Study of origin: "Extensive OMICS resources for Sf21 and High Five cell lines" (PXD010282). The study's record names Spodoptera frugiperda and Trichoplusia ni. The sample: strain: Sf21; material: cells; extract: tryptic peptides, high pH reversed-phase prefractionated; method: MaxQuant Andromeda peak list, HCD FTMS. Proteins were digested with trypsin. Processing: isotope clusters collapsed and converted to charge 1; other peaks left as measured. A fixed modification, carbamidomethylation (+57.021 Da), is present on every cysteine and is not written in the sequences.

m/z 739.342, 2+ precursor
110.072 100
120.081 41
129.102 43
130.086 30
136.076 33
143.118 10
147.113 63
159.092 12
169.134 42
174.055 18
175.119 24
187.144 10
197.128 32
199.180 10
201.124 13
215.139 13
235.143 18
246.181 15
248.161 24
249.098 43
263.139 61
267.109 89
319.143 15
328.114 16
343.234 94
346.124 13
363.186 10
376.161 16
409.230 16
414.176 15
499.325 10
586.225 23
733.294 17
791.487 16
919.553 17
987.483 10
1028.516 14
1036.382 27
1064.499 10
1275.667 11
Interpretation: [Acetyl]-SHFGDFMDGVPVK
Est. probability: 99%
Elemental formula: C67H96N16O20S
Bond coverage: 9 of 12
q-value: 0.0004
Precursor neutral mass: 1476.669 Da
Order taken from the database: S1-H2, G4-D5, M7-D8
Matched peaks: 110.07: imm H, 120.08: imm F, 129.10: y1-H2O+, 130.09: y1-NH3+, 147.11: y1+, 169.13: internal VP-CO, 197.13: internal VP, 246.18: y2+, 249.10: b2-H2O+, 267.11: b2+, 343.23: y3+, 414.18: b3+, 499.33: y5+, 586.23: b5+, 733.29: b6+, 1036.38: b9+, 1064.50: y10+